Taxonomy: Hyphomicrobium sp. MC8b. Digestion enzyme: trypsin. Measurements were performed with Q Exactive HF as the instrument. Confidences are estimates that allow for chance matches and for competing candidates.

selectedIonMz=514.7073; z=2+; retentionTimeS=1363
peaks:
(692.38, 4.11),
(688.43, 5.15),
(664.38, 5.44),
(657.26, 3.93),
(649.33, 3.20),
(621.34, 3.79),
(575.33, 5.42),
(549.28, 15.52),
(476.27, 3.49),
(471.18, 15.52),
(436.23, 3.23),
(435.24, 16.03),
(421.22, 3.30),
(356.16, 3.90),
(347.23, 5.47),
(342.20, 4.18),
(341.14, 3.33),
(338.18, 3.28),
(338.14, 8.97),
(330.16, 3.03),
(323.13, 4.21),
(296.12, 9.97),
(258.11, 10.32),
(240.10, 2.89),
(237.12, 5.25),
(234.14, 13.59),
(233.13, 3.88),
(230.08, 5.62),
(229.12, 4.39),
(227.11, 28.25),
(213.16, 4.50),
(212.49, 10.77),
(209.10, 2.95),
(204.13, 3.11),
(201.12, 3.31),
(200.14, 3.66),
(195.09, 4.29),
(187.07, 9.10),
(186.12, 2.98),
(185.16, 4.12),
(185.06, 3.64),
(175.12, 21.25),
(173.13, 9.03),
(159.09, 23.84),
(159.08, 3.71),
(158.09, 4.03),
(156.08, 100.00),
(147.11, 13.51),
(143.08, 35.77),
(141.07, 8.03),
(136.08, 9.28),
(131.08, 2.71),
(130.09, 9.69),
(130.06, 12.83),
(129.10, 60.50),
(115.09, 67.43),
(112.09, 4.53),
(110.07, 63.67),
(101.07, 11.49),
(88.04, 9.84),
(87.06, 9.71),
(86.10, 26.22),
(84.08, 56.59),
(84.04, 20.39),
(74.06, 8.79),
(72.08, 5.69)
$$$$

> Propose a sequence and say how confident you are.
AADNWDEAH (prob. 99%)

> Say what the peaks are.
84.04 imm. E-H2O, 87.06 imm. N, 88.04 imm. D, 110.07 imm. H, 115.09 a2, 143.08 b2, 156.08 y1, 159.08 int. AD-CO, 159.09 imm. W, 187.07 int. AD, 209.10 y2-H2O, 227.11 y2, 230.08 int. DN, 240.10 b3-H2O, 258.11 b3, 338.14 y3-H2O, 356.16 y3, 471.18 y4, 657.26 y5